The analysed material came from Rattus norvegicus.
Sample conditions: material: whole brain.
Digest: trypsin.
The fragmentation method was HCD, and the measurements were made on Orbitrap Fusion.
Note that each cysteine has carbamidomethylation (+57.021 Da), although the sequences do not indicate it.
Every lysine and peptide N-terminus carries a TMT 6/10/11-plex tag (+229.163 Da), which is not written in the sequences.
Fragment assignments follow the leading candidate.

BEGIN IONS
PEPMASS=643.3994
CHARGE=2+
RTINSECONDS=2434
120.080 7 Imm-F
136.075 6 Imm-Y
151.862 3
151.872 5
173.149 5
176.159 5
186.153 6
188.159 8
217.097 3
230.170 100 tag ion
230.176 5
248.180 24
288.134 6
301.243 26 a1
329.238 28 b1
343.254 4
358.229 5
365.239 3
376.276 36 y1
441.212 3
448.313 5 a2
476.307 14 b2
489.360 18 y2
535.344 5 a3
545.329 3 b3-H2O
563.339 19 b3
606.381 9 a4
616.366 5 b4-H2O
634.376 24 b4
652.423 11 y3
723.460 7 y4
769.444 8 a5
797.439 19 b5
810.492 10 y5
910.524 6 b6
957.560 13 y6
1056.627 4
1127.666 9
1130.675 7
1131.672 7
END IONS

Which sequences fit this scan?
VFSAYIK (confident)

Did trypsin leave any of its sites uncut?
Missed sites: 0.

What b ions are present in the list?
b1, b2, b3, b4, b5 and b6.